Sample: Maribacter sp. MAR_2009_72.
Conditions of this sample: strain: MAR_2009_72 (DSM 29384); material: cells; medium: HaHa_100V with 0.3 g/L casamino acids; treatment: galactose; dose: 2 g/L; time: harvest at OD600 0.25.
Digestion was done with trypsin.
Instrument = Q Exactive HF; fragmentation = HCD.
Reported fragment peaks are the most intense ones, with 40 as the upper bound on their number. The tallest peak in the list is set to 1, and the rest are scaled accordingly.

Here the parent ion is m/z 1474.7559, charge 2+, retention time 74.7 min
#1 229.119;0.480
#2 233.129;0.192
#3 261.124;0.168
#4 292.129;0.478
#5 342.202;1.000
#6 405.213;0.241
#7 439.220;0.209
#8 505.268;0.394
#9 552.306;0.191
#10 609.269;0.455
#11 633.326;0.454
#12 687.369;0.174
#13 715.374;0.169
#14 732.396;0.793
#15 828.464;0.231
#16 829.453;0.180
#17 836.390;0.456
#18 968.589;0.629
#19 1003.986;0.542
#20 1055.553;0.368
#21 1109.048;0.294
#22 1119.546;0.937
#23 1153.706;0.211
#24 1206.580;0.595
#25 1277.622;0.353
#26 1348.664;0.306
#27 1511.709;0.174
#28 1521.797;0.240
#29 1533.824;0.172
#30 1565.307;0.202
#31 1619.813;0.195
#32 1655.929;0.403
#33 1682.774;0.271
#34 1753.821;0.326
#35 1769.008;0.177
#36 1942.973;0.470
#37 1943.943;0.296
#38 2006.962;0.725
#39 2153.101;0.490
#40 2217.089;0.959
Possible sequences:
1. DLLYQVPLPGVAGNYAASPSVNIGGM[+15.9949]SNK (prob. 90%)
Mods: oxidation on M26; Formula: C130H206N34O42S; Calculated mass: 2947.4750 Da; Precursor error: +7.6 ppm; Explained intensity: 76%; Observed mass: 2947.497 Da
Explained peaks:
#1 229.119;0.480 "b2"
#2 233.129;0.192 "unknown"
#3 261.124;0.168 "unknown"
#4 292.129;0.478 "YQ internal"
#5 342.202;1.000 "b3"
#6 405.213;0.241 "LYQ internal"
#7 439.220;0.209 "unknown"
#8 505.268;0.394 "b4"
#9 552.306;0.191 "unknown"
#10 609.269;0.455 "y6"
#11 633.326;0.454 "b5"
#12 687.369;0.174 "unknown"
#13 715.374;0.169 "b6-NH3"
#14 732.396;0.793 "b6"
#15 828.464;0.231 "unknown"
#16 829.453;0.180 "b7"
#17 836.390;0.456 "y8"
#18 968.589;0.629 "unknown"
#19 1003.986;0.542 "y21^2"
#20 1055.553;0.368 "y11-CH4SO"
#21 1109.048;0.294 "y23^2"
#22 1119.546;0.937 "y11"
#23 1153.706;0.211 "unknown"
#24 1206.580;0.595 "y12"
#25 1277.622;0.353 "y13"
#26 1348.664;0.306 "y14"
#27 1511.709;0.174 "y15"
#28 1521.797;0.240 "unknown"
#29 1533.824;0.172 "unknown"
#30 1565.307;0.202 "unknown"
#31 1619.813;0.195 "unknown"
#32 1655.929;0.403 "unknown"
#33 1682.774;0.271 "y17"
#34 1753.821;0.326 "y18"
#35 1769.008;0.177 "unknown"
#36 1942.973;0.470 "y21-CH4SO"
#37 1943.943;0.296 "unknown"
#38 2006.962;0.725 "y21"
#39 2153.101;0.490 "y23-CH4SO"
#40 2217.089;0.959 "y23"